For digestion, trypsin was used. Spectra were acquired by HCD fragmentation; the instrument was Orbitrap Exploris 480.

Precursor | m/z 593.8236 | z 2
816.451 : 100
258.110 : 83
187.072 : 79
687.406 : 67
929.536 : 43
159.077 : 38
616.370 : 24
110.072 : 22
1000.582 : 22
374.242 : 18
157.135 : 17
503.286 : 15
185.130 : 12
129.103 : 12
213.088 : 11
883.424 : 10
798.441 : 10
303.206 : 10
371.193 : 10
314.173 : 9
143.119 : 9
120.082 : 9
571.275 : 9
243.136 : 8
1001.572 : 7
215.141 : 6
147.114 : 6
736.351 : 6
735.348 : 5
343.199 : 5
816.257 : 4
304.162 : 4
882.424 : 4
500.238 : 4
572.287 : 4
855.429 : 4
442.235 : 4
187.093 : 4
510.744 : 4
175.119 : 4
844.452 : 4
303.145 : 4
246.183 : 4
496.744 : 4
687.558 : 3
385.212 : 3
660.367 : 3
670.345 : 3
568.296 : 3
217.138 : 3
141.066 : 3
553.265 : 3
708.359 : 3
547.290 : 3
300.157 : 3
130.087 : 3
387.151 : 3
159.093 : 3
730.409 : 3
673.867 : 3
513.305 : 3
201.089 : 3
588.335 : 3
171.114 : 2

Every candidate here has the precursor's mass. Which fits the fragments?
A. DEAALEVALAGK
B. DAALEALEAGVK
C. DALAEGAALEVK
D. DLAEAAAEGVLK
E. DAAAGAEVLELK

Option B. Counting the matched b and y ions gives 4 for A, 15 for B, 9 for C, 6 for D and 5 for E.

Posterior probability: 0.99
Assigned peaks: 129.103 (y1-H2O+); 130.087 (y1-NH3+); 147.114 (y1+); 157.135 (int(AL-CO)); 159.077 (a2+); 185.130 (int(AL)); 187.072 (b2+); 201.089 (int(EA)); 215.141 (int(LE-CO)); 243.136 (int(LE)); 246.183 (y2+); 258.110 (b3+); 303.206 (y3+); 314.173 (int(ALE)); 343.199 (a4+); 371.193 (b4+); 374.242 (y4+); 385.212 (int(AALE)); 500.238 (b5+); 503.286 (y5+); 553.265 (b6-H2O+); 571.275 (b6+); 616.370 (y6+); 687.406 (y7+); 798.441 (y8-H2O+); 816.451 (y8+); 929.536 (y9+); 1000.582 (y10+)